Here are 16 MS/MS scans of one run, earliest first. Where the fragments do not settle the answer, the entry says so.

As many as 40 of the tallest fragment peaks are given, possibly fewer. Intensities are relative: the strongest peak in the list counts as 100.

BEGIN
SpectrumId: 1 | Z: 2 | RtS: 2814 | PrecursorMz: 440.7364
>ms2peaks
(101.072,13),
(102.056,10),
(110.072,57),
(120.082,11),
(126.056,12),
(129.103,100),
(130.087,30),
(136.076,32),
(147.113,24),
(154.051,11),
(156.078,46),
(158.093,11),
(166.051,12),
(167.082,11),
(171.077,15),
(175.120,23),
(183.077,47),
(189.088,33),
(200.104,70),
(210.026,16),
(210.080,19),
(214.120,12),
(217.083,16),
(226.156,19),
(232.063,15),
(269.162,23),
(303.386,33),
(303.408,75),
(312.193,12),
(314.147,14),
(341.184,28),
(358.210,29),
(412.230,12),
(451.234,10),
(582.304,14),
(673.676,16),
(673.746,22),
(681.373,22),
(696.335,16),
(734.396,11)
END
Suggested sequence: unknown

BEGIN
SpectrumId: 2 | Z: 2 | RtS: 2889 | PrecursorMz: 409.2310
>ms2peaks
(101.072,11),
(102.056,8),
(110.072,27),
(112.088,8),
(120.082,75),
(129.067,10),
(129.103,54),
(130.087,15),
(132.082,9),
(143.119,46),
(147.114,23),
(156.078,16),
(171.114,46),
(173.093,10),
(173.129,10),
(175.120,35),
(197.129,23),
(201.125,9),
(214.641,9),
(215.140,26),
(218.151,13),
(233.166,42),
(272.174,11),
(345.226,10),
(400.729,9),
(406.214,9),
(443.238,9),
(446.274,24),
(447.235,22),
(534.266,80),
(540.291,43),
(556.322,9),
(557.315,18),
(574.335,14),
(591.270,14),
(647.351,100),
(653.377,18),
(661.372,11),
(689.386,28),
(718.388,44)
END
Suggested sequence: VALSTNGR - good, 95%
Mods: none
Precursor mass error: +2.5 ppm
Bond coverage: 5 of 7
Peak annotations: y6 = 647.35, y5 = 534.27, a2 = 143.12, b2 = 171.11, y7 = 718.39, y1 = 175.12, y4 = 447.24, imm. R-NH3 = 112.09

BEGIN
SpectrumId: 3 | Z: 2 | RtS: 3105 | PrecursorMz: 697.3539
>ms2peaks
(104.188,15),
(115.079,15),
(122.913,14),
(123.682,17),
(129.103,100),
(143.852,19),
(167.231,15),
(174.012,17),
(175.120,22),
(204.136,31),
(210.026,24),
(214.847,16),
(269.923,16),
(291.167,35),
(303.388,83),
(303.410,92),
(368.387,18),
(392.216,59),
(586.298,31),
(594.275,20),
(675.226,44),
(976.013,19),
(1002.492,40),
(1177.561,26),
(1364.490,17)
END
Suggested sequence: ARGVSDTISDTSGK - good, 90%
Mods: none
Precursor mass error: +6.3 ppm
Bond coverage: 5 of 13
Peak annotations: y1-H2O = 129.10, y4 = 392.22, b10 = 1002.49, y3 = 291.17, b6 = 586.30, y2 = 204.14, y6 = 594.28

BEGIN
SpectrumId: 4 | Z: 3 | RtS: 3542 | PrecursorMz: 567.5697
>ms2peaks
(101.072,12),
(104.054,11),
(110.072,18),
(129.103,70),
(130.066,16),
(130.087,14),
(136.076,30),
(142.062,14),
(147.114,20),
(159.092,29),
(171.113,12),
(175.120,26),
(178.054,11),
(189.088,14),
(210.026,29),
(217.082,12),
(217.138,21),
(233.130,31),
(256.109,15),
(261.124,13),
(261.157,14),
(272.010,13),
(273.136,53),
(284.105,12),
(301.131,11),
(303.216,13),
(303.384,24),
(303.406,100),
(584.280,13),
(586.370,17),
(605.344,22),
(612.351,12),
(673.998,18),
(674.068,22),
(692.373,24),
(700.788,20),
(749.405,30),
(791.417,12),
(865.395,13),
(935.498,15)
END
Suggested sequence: NWPYC(+57.02)DGSHGEHNK - good, 90%
Mods: carbamidomethylation on C5
Precursor mass error: +4.4 ppm
Bond coverage: 5 of 13
Peak annotations: y1-H2O = 129.10, a2 = 273.14, imm. Y = 136.08, imm. W = 159.09, y12++ = 700.79, y1 = 147.11, imm. H = 110.07, y2 = 261.16, y1-NH3 = 130.09, y8 = 865.40, y5 = 584.28, b2-NH3 = 284.11, b2 = 301.13

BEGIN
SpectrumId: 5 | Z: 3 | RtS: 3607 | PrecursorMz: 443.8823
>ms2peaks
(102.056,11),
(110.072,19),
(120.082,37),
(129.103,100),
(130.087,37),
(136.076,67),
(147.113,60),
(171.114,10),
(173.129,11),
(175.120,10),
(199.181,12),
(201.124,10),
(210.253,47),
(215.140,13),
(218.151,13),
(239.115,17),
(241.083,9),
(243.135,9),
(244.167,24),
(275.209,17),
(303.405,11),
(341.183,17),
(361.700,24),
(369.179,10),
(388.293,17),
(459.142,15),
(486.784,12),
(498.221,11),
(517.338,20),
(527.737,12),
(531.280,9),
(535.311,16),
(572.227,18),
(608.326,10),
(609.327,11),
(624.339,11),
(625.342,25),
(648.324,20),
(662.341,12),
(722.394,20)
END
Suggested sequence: not identified

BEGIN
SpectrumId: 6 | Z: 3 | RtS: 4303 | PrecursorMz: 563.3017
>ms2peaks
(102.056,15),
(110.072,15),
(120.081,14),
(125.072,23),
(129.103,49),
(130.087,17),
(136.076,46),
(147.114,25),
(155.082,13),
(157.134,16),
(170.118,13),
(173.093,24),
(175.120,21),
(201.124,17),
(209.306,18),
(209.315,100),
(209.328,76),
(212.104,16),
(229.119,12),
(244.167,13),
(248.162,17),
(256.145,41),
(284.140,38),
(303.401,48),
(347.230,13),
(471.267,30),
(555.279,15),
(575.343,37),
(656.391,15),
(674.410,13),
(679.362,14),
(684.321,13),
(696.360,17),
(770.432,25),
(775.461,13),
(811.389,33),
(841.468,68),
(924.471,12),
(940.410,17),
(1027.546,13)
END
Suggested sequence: EDKTVEPNTVVEVTK - good, 90%
Mods: none
Precursor mass error: +9.3 ppm
Bond coverage: 6 of 14
Peak annotations: y1-H2O = 129.10, y5 = 575.34, y1 = 147.11, y2 = 248.16, y1-NH3 = 130.09, b5-H2O = 555.28, a1 = 102.06, y7 = 775.46, b6-H2O = 684.32, y3 = 347.23, y6 = 674.41

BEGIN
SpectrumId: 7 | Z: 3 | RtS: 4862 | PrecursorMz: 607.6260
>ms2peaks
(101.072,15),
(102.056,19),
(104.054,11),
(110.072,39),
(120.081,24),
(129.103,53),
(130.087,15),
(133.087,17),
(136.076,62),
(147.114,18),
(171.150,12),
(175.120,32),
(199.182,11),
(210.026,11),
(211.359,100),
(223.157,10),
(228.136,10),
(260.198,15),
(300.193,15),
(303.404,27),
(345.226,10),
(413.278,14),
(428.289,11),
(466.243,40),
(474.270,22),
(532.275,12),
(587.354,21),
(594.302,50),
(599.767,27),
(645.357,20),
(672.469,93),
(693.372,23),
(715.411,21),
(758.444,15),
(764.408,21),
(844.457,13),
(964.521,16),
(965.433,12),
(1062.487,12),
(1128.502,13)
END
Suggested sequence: YPNTDHESLAVQGSFR - good, 90%
Mods: none
Precursor mass error: +4.0 ppm
Bond coverage: 6 of 15
Peak annotations: imm. Y = 136.08, y5 = 594.30, y4 = 466.24, imm. H = 110.07, y1 = 175.12, imm. F = 120.08, y6 = 693.37, y7 = 764.41, imm. E = 102.06, y9 = 964.52, imm. Q = 101.07, b10 = 1128.50
Likely also present: LKGAYEEGQEQLEAVR (3+), giving y3 = 345.23, y4 = 474.27, y5 = 587.35, y6 = 715.41, y7 = 844.46

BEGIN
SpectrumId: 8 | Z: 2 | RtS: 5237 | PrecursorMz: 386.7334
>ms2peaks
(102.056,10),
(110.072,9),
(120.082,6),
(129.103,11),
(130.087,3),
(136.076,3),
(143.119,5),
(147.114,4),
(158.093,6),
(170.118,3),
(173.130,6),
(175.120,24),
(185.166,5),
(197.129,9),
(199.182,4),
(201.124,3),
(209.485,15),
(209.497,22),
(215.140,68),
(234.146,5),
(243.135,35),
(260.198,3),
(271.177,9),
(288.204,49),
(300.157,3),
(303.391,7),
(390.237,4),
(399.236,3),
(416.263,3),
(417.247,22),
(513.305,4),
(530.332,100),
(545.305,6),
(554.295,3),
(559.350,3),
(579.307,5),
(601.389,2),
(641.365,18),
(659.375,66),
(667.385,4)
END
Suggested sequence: ELLAQAK - speculative, 25%; LELAQAK - speculative, 5%; other - fair, 70%
Peak annotations (top candidate): y5 = 530.33, a2 = 215.14, b2 = 243.14, y4 = 417.25, y1-H2O = 129.10, a1 = 102.06, y5-NH3 = 513.31, y1 = 147.11, y1-NH3 = 130.09, y4-H2O = 399.24, y2-NH3 = 201.12

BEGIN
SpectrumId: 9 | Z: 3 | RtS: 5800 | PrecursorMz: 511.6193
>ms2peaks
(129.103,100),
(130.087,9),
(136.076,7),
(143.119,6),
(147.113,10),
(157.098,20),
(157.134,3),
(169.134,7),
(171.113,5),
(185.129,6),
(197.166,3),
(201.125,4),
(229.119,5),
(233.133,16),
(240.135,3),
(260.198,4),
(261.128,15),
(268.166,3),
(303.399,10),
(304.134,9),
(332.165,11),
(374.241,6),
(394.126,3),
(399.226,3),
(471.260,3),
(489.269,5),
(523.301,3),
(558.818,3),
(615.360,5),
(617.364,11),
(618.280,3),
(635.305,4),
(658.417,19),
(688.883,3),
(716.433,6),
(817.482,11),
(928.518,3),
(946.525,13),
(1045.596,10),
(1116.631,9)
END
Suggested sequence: GVM(+15.99)LAVETVKDNLK - firm, 99%
Mods: oxidation on M3
Precursor mass error: +5.3 ppm
Bond coverage: 12 of 13
Peak annotations: a2 = 129.10, b2 = 157.10, int. M(+15.99)L-CO = 233.13, int. M(+15.99)L = 261.13, y8 = 946.53, y7 = 817.48, int. M(+15.99)LA = 332.17, y5 = 617.36, y9 = 1045.60, y1 = 147.11, b3 = 304.13, y10 = 1116.63, y1-NH3 = 130.09, int. AV-CO = 143.12, y6 = 716.43, int. LA = 185.13, y3 = 374.24, int. AV = 171.11, y4 = 489.27, int. VE = 229.12, y11++ = 615.36, int. TV = 201.13, y2 = 260.20, int. LA-CO = 157.13, y10++ = 558.82, y12++ = 688.88, y8-H2O = 928.52, y9++ = 523.30, b3-CH4SO = 240.14, y4-H2O = 471.26

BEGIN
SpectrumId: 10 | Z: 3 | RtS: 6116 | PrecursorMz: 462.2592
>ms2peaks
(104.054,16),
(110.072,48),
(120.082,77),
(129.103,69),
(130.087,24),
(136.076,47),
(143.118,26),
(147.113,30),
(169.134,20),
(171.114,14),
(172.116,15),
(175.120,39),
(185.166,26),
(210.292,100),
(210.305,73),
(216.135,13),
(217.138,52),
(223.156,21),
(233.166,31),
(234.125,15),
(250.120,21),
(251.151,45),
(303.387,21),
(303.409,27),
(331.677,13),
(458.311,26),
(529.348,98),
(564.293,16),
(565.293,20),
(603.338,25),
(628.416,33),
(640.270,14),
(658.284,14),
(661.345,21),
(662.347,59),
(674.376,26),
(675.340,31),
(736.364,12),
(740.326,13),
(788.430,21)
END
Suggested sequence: QAQESNVVAALVR - good, 90%
Mods: none
Precursor mass error: +6.3 ppm
Bond coverage: 5 of 12
Peak annotations: y5 = 529.35, y1 = 175.12, y6 = 628.42, y4 = 458.31, b6 = 658.28, b6-H2O = 640.27, b7-NH3 = 740.33

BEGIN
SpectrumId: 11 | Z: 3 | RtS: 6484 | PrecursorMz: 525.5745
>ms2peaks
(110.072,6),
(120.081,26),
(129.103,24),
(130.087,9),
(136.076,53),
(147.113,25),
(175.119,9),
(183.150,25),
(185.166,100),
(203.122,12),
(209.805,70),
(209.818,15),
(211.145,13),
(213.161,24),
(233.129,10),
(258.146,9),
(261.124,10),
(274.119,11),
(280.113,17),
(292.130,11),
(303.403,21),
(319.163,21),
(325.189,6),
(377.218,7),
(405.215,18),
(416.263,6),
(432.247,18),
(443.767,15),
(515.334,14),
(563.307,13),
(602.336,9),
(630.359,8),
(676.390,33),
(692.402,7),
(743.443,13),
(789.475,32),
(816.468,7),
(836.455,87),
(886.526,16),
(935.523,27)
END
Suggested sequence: unidentified
Some peaks fit a peptide that may have been co-isolated: IVGSFLIGDK (2+), giving y1 = 147.11, b2 = 213.16, y3 = 319.16, y4 = 432.25, y6 = 692.40, y8 = 836.46, y9 = 935.52

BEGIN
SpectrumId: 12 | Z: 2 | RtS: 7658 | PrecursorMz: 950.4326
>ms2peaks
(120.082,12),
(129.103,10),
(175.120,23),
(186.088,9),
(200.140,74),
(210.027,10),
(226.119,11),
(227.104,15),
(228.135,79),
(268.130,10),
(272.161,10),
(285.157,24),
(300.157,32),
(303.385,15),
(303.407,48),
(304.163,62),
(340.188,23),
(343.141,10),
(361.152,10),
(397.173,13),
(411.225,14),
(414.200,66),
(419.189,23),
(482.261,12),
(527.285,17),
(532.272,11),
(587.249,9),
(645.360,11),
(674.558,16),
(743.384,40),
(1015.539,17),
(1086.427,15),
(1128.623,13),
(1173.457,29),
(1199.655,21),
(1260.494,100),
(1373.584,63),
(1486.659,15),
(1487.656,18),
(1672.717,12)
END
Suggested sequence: unassigned

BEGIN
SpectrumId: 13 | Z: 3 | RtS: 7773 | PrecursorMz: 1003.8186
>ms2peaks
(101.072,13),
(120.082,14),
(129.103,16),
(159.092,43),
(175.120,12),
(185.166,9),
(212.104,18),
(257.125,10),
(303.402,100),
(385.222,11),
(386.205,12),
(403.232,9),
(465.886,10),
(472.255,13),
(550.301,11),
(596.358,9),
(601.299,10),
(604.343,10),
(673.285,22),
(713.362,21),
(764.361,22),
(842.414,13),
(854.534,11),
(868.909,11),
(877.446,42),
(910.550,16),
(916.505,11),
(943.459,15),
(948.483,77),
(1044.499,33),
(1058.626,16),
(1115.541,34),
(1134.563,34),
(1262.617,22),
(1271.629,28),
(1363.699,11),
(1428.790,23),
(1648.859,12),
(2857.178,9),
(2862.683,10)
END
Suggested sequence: SRIDEYLAWQQTNM(+15.99)GVATTDYFQQK - good, 90%
Mods: oxidation on M14
Precursor mass error: +12.1 ppm
Bond coverage: 10 of 24
Peak annotations: b8 = 948.48, imm. W = 159.09, b7 = 877.45, b9 = 1134.56, b6 = 764.36, b10 = 1262.62, y5 = 713.36, y1-H2O = 129.10, imm. F = 120.08, b4 = 472.26, imm. Q = 101.07, y3-NH3 = 386.21, y4 = 550.30, y3-H2O = 385.22, int. QQ = 257.13, b5 = 601.30, y3 = 403.23

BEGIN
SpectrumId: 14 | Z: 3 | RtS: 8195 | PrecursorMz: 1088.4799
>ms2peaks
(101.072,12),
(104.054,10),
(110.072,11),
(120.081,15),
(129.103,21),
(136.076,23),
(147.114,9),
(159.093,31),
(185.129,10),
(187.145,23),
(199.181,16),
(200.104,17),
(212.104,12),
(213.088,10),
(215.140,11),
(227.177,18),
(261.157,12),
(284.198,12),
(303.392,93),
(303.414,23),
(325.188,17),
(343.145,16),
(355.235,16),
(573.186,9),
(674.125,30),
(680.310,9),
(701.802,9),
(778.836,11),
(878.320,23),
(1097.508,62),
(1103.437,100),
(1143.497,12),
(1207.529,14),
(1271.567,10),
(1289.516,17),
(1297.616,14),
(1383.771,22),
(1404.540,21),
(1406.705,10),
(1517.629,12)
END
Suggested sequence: not identified

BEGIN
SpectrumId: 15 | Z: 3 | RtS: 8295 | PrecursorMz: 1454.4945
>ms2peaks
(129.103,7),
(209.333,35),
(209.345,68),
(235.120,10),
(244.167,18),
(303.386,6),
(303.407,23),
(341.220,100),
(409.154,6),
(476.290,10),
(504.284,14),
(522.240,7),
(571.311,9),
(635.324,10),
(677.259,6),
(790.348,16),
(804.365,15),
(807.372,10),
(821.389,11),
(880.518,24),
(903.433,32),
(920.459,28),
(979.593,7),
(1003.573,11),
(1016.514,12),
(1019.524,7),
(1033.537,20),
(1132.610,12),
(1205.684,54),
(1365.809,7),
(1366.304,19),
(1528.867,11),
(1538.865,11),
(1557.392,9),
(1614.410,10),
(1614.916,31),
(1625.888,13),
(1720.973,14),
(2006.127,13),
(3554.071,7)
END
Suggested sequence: none found

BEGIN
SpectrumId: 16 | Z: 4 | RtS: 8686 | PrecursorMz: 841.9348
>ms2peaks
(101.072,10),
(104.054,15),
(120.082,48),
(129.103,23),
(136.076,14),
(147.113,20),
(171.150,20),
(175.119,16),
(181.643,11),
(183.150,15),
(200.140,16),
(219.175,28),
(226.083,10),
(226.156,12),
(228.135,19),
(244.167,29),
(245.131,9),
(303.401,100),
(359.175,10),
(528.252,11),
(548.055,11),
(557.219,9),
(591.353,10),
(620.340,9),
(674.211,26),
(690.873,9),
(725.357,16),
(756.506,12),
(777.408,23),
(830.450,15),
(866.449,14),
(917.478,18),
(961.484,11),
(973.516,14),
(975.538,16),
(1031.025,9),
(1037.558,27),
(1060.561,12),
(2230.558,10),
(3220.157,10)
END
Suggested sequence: no peptide assigned

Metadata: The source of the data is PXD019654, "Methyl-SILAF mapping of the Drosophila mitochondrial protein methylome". Species sampled: Drosophila melanogaster. The digesting enzyme was trypsin. Note that fragmentation was by HCD.